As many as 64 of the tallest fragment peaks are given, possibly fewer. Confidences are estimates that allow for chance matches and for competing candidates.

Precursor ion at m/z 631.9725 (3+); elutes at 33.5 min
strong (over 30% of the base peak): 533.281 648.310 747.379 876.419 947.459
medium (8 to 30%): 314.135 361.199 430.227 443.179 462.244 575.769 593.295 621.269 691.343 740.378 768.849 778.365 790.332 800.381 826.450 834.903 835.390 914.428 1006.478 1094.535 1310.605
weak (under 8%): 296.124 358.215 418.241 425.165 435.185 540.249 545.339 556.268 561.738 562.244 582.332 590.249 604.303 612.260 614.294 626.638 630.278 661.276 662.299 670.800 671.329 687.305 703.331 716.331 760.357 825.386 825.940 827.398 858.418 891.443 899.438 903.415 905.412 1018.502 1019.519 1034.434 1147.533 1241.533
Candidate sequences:
- LMLPESEFAEVDATWR (0.99)
Calculated mass: 1892.8978 Da; Error: -1.1 ppm; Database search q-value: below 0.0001; Observed mass: 1892.896 Da; Residues whose order the peaks leave open: L1-M2, P4-E5, S6-E7, W15-R16
Ion assignments:
y5 648.310
y6 747.379
y4 533.281
y7 876.419
b8 947.459
y3 462.244
b7 800.381
y13(2+) 768.849
int PESE 443.179
y9 1094.535
y11 1310.605
y2 361.199
int PES 314.135
b9 1018.502
int PESEF 590.249
y14(2+) 825.386
b3 358.215
b10 1147.533
int PES-H2O 296.124
y7-H2O 858.418
int SEFA 435.185

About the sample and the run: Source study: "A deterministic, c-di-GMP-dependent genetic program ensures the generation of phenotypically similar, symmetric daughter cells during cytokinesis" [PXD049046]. Sampled organism(s): Myxococcus xanthus. Sample details: material: cells; treatment: biotin 100 µM and cephalexin 35 µg/ml; time: 4 h; medium: 1% CTT liquid medium; extract: streptavidin enrichment of biotinylated proteins, on-bead tryptic digest. The proteins underwent trypsin digestion. MS instrument: Orbitrap Exploris 480 | fragmentation: HCD.